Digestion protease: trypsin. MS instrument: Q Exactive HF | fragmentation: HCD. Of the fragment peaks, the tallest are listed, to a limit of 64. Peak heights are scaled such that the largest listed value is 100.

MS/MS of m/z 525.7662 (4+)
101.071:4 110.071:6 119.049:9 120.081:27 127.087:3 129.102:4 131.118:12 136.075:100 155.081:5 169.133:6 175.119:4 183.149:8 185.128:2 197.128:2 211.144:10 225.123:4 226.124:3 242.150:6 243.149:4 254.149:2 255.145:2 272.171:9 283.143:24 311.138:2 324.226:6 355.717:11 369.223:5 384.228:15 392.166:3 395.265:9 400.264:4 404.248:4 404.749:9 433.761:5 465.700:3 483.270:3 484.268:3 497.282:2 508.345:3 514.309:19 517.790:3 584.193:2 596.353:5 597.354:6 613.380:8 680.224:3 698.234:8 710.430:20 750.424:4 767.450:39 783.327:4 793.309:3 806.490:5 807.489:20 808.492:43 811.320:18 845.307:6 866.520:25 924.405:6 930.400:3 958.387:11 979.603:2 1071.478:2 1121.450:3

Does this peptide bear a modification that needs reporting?
No, none to report.

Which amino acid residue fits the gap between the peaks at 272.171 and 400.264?
Spacing 128.093 -> lysine (K), residue mass 128.095.

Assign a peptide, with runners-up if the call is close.
YFDEDHSNLIVGPVNKPR, 0.99

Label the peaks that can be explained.
110.071 immonium H, 120.081 immonium F, 127.087 int(GP-CO), 136.075 immonium Y, 155.081 int(GP), 169.133 int(PV-CO), 175.119 y1, 197.128 int(PV), 254.149 int(VGP), 255.145 y2-NH3, 272.171 y2, 283.143 a2, 311.138 b2, 355.717 y6(2+), 384.228 y7(2+), 400.264 y3, 433.761 y8(2+), 497.282 y4-NH3, 514.309 y4, 596.353 y5-NH3, 613.380 y5, 710.430 y6, 750.424 y7-NH3, 767.450 y7, 866.520 y8, 979.603 y9, 1121.450 b9

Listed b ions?
b2 and b9.

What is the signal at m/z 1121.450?
Ion: b9. m/z: 1121.450. Corresponds to the first 9 residues (YFDEDHSNL), charge 1+.